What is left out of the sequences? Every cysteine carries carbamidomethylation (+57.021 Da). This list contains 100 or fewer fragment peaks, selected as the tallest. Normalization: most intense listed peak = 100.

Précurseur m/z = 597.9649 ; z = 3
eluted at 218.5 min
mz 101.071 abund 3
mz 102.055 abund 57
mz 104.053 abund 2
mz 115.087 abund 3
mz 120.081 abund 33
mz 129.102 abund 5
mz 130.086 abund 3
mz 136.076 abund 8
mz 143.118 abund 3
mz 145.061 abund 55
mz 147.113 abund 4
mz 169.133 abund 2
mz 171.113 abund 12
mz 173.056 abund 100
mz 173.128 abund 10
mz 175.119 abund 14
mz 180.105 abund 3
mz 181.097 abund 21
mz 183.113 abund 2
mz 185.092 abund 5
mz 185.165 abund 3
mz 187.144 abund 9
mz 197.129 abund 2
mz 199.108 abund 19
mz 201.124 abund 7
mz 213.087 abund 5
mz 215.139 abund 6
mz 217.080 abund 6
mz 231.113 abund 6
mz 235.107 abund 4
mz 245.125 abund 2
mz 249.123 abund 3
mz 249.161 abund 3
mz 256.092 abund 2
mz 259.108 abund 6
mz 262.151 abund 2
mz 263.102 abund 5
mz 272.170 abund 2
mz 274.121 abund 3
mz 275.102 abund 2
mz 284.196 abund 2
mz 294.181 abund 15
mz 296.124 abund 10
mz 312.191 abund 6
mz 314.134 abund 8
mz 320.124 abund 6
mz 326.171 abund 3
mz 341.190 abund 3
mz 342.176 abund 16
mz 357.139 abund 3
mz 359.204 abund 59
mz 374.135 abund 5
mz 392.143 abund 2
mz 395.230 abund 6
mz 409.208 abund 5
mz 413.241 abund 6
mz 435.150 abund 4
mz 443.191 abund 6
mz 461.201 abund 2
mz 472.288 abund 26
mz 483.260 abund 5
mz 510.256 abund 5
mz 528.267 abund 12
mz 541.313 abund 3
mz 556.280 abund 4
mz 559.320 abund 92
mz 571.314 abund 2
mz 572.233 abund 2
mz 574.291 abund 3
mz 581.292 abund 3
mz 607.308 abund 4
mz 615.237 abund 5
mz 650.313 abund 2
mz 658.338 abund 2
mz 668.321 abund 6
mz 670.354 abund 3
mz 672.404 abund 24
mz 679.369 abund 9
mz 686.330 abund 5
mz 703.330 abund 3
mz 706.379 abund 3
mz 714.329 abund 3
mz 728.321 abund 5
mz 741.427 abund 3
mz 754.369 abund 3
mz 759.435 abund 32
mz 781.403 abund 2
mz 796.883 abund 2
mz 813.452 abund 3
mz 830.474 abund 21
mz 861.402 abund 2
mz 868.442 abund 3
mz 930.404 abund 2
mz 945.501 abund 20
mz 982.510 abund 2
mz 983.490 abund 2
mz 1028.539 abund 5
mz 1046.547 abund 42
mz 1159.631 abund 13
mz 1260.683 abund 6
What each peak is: immonium E = 102.06 | immonium F = 120.08 | a1 = 145.06 | int(PT-CO) = 171.11 | b1 = 173.06 | int(SL-CO) = 173.13 | y1 = 175.12 | y3++ = 180.11 | int(PT-H2O) = 181.10 | int(SL-H2O) = 183.11 | int(PS) = 185.09 | int(TI-CO) = 187.14 | int(TI-H2O) = 197.13 | int(PT) = 199.11 | int(SL) = 201.12 | int(DP) = 213.09 | int(TI) = 215.14 | int(TD) = 217.08 | int(FD-CO) = 235.11 | y2-NH3 = 245.13 | y2 = 262.15 | int(FD) = 263.10 | int(PTI-H2O) = 294.18 | int(DPT-H2O) = 296.12 | int(PTI) = 312.19 | int(DPT) = 314.13 | b2 = 320.12 | y3-H2O = 341.19 | y3-NH3 = 342.18 | y3 = 359.20 | int(PTIT) = 413.24 | b3 = 435.15 | int(FDPT) = 461.20 | y4 = 472.29 | int(PTITD) = 528.27 | y5-H2O = 541.31 | y5 = 559.32 | y11-H2O++ = 571.31 | b5-H2O = 615.24 | y6 = 672.40 | y13++ = 679.37 | b6-H2O = 728.32 | y7-H2O = 741.43 | y7 = 759.44 | y8-NH3 = 813.45 | y8 = 830.47 | y9 = 945.50 | y10-H2O = 1028.54 | y10 = 1046.55 | y11 = 1159.63 | y12 = 1260.68
Peptide matches:
#1 [Carbamyl]-EFDPTITDASLSLPSR: near certain, 99%
Mods: carbamylation on the N-terminus | Chemical formula: C77H122N20O29 | Precursor error: +2.3 ppm | Intensity explained: 83% | Bonds covered: 15 of 15 | Protein match: Caldesmon (CALD1, Q05682) | Residues: 120-135 | Taxon: Homo sapiens | Measured neutral mass: 1790.873 Da

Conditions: Material from Homo sapiens was analysed. Sample details: material: cell line; strain: KURAMOCHI. The sample was digested using trypsin. Precursor fragmentation: HCD.